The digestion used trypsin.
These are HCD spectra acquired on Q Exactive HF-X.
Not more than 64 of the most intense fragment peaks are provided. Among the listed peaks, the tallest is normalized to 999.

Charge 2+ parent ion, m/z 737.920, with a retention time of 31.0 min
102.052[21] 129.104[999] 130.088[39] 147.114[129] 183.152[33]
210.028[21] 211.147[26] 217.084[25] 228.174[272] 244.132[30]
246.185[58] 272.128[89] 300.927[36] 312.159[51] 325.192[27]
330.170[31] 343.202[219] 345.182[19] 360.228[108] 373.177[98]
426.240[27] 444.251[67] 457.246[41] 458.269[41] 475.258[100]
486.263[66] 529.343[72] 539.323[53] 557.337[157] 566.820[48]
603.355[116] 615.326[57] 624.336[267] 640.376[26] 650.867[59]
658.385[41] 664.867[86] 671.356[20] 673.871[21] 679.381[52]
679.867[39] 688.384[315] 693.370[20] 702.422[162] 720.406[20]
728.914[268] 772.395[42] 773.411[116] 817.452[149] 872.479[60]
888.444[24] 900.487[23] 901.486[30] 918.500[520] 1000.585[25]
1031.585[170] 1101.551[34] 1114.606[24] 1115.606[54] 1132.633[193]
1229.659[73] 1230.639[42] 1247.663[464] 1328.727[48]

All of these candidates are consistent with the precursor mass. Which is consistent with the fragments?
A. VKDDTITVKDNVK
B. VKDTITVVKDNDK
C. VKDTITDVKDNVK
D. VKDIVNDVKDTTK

Candidate C: VKDTITDVKDNVK. Looking at matched b and y ions, we get 21 for A, 16 for B, 27 for C and 10 for D.

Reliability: 99%
Peak assignments: [(129.104, "y1-H2O"), (918.500, "y8"), (1247.663, "y11"), (688.384, "y12 2+"), (228.174, "b2"), (728.914, "prec-H2O 2+"), (624.336, "y11 2+"), (343.202, "b3"), (1132.633, "y10"), (1031.585, "y9"), (702.422, "y6"), (557.337, "b5"), (817.452, "y7"), (147.114, "y1"), (773.411, "b7"), (603.355, "y5"), (360.228, "y3"), (475.258, "y4"), (664.867, "b12 2+"), (1229.659, "b11"), (529.343, "a5"), (444.251, "b4"), (872.479, "b8"), (246.185, "y2"), (615.326, "b11 2+"), (1115.606, "b10"), (539.323, "b5-H2O"), (679.381, "y12-H2O 2+"), (312.159, "internal-DTI-H2O"), (566.820, "y10 2+"), (1328.727, "b12"), (1230.639, "y11-NH3"), (458.269, "internal-KDTI"), (658.385, "b6"), (457.246, "y4-H2O"), (679.867, "y12-NH3 2+"), (130.088, "y1-NH3"), (330.170, "internal-DTI"), (244.132, "internal-KD"), (426.240, "b4-H2O"), (325.192, "b3-H2O"), (640.376, "b6-H2O"), (211.147, "b2-NH3"), (217.084, "internal-DT"), (1000.585, "b9"), (900.487, "y8-H2O"), (345.182, "internal-KDT")]